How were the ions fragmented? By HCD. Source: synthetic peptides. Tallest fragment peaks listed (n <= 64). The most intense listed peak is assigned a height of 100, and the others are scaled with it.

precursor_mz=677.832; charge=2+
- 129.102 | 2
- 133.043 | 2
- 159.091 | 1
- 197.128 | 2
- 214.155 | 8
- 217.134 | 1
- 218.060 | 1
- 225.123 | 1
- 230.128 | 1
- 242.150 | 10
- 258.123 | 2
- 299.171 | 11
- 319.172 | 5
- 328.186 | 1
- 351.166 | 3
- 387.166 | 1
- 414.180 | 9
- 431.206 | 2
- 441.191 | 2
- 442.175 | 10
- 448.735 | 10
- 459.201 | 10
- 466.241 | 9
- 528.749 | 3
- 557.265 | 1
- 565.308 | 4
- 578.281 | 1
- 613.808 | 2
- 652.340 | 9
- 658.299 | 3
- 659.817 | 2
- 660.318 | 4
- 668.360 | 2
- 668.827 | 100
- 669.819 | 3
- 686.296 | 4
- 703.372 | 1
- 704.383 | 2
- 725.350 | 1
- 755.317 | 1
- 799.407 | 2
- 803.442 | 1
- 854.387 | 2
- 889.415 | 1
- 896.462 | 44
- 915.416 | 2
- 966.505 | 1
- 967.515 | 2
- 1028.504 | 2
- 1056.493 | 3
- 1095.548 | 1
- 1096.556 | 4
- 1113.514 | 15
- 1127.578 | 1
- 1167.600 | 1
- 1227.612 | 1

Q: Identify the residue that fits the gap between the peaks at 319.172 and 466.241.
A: The residue matching the gap of 147.069 is phenylalanine (F), residue mass 147.068.

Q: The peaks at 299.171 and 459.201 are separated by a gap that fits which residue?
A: The step is 160.030; cysteine (C) with carbamidomethylation has residue mass 160.031 and matches it.

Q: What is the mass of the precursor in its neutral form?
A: (m/z − 1.00728) × 2 = 1353.649 Da.

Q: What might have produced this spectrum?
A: QLGC(cam)PFSVFGSR (99%)

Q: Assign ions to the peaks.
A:
319.172,y(3)
466.241,y(4)
565.308,y(5)
652.340,y(6)
799.407,y(7)
896.462,y(8)
448.735,y(8)²⁺
1056.493,y(9)
528.749,y(9)²⁺
1113.514,y(10)
557.265,y(10)²⁺
613.808,y(11)²⁺
242.150,b(2)
299.171,b(3)
459.201,b(4)
889.415,b(8)
225.123,b(2)-NH3
441.191,b(4)-H2O
442.175,b(4)-NH3
686.296,b(6)-NH3
214.155,a(2)
431.206,a(4)
668.827,precursor-H2O²⁺
218.060,int(GC(cam))
133.043,C(cam) immonium

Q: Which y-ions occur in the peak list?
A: y3, y4, y5, y6, y7, y8, y9, y10 and y11.

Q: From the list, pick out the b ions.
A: b2, b3, b4 and b8.

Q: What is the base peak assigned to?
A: m/z 668.827 is assigned as precursor-H2O²⁺, that is, the whole peptide after loss of water.

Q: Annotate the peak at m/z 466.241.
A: m/z 466.241 is due to y(4), that is, the last 4 residues (FGSR), charge 1+.